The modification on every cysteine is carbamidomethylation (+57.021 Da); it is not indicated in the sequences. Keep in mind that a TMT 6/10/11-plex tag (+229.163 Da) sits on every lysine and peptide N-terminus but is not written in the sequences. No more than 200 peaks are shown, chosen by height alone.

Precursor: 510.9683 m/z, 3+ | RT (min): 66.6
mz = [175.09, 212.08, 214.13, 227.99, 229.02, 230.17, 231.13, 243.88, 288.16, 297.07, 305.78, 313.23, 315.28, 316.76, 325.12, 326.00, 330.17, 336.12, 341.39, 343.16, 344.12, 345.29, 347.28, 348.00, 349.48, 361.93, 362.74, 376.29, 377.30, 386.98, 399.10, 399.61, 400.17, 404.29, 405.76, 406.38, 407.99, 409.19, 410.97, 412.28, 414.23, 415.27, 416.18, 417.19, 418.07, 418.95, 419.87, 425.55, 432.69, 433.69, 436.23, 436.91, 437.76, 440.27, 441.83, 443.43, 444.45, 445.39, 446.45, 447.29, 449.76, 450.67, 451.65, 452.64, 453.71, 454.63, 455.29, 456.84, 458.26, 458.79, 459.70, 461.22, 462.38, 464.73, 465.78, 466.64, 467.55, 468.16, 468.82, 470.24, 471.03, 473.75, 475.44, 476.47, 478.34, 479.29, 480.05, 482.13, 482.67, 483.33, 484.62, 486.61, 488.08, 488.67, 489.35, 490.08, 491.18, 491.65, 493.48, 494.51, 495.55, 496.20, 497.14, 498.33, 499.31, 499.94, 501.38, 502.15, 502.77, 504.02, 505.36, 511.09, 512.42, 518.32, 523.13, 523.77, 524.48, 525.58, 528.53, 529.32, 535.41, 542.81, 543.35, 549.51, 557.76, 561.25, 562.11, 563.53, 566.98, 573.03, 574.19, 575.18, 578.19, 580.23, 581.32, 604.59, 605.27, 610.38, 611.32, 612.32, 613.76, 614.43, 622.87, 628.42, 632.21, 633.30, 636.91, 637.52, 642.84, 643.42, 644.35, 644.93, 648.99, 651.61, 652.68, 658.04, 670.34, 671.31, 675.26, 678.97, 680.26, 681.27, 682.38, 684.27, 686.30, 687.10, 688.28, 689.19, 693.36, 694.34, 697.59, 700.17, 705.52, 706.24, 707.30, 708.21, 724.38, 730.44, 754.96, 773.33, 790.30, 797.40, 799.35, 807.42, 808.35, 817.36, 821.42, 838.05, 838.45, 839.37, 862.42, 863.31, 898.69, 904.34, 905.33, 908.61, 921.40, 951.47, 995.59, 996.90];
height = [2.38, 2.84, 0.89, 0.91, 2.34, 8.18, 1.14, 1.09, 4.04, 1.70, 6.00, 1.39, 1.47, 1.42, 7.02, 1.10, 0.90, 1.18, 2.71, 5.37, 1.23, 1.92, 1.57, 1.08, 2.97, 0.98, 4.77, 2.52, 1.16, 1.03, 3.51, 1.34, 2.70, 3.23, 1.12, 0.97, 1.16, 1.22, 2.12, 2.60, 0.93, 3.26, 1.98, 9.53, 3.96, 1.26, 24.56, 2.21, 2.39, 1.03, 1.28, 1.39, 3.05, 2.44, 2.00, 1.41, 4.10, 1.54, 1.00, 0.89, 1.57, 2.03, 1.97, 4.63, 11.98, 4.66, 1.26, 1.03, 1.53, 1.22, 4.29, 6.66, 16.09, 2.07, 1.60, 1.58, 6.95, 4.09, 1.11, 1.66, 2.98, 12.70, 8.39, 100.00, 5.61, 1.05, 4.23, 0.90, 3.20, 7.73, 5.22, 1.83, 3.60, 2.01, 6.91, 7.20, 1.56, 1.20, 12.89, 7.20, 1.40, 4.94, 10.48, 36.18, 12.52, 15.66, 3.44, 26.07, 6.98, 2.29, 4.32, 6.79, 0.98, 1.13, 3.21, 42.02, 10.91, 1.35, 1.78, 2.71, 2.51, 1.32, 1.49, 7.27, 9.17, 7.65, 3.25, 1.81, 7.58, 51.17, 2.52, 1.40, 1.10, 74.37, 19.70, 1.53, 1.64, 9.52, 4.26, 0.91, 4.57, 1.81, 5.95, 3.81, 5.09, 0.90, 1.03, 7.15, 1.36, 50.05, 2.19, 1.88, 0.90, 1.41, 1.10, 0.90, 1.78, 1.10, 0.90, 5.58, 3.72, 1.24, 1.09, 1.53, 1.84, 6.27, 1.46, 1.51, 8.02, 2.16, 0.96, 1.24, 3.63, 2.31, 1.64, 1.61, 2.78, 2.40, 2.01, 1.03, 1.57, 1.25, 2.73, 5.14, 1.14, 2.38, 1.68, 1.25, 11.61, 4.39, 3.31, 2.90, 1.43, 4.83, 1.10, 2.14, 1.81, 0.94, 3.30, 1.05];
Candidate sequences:
#1 LPAVNNIYELR (99%)
Modified residues: only the fixed ones; Calculated monoisotopic mass: 1529.8769 Da; From protein: Elongation factor 4 (lepA, P60787); Protein's organism: Escherichia coli
Fragment annotation:
175.09  y(1)
288.16  y(2)
343.16  b(1)
412.28  a(2)
417.19  y(3)
419.87  b(6)^2
440.27  b(2)
476.47  b(7)^2
483.33  a(3)
557.76  b(8)^2
580.23  y(4)
581.32  y(4)+i
610.38  b(4)
611.32  b(4)+i
693.36  y(5)
694.34  y(5)+i
724.38  b(5)
807.42  y(6)
808.35  y(6)+i
838.45  b(6)
839.37  b(6)+i

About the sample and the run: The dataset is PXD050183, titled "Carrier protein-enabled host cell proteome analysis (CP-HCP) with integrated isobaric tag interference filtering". The sample derives from Escherichia coli. Sample details: strain: DH5-alpha; material: cell lysate digest; medium: LB broth. The proteins had been digested by trypsin. The instrument was Orbitrap Fusion, and the fragmentation method was CID. The fragment scans are low resolution (about ±0.5 m/z).